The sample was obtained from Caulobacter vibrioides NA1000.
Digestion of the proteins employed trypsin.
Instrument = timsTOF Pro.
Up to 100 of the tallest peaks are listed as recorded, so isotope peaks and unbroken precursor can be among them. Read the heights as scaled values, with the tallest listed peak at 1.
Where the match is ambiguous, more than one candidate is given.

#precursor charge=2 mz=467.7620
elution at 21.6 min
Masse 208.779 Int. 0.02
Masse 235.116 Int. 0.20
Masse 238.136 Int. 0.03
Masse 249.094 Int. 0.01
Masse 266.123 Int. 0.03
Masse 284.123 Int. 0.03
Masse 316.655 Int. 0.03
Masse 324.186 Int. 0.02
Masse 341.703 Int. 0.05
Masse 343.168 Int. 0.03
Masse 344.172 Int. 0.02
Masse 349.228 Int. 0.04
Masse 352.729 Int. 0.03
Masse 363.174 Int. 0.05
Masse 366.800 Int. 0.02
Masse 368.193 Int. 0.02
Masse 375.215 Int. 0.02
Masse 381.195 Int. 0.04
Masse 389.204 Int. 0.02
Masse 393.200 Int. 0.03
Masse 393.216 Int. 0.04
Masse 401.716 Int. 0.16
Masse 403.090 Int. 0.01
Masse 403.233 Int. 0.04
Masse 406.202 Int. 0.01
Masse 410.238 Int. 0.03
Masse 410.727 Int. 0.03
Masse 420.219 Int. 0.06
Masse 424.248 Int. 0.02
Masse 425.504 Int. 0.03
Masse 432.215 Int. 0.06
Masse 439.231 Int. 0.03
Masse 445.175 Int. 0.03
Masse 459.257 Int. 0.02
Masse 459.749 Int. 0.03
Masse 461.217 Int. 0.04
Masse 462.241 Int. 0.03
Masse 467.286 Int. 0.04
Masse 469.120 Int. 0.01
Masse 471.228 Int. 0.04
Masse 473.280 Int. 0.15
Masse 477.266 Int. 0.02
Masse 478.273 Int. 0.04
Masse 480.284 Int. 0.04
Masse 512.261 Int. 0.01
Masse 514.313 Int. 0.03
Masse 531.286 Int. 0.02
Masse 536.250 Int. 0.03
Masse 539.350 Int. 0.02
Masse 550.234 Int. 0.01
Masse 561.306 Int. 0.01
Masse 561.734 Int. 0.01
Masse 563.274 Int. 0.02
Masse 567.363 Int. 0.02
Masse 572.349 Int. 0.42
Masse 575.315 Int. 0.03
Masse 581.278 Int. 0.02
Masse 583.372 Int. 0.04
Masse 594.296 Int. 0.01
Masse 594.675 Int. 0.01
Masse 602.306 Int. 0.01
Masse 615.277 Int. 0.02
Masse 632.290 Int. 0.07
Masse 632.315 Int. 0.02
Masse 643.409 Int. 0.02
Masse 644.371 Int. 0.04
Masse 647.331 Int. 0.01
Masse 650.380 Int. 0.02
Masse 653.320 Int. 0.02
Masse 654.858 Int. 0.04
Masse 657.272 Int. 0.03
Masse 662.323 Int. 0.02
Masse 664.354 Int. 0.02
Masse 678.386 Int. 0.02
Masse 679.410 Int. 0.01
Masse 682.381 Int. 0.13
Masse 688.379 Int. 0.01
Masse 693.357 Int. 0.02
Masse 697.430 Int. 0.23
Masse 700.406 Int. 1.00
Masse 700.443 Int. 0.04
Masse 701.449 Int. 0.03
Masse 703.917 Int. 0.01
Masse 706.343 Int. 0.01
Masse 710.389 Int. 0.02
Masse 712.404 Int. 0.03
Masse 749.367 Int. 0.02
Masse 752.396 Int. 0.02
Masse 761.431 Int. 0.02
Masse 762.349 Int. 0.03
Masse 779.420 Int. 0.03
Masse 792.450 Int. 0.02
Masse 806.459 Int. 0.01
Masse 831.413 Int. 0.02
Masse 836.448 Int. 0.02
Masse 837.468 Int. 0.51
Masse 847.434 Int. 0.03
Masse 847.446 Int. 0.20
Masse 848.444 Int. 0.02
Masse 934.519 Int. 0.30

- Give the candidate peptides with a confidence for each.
  #1 PHQVLNAR (90%)

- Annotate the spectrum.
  [(235.116, "b2"), (266.123, "internal HQ"), (343.168, "y3-NH3"), (363.174, "b3"), (410.727, "y7-NH3++"), (462.241, "b4"), (473.280, "y4"), (478.273, "internal HQVL"), (572.349, "y5"), (700.406, "y6"), (837.468, "y7"), (934.519, "precursor")]

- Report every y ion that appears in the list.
  y4, y5, y6 and y7.

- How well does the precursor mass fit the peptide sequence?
  Since the calculated m/z is 467.7645, the error works out to -5.3 ppm.

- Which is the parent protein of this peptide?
  Protein translocase subunit SecA (secA, B8H392), residues 475 to 482.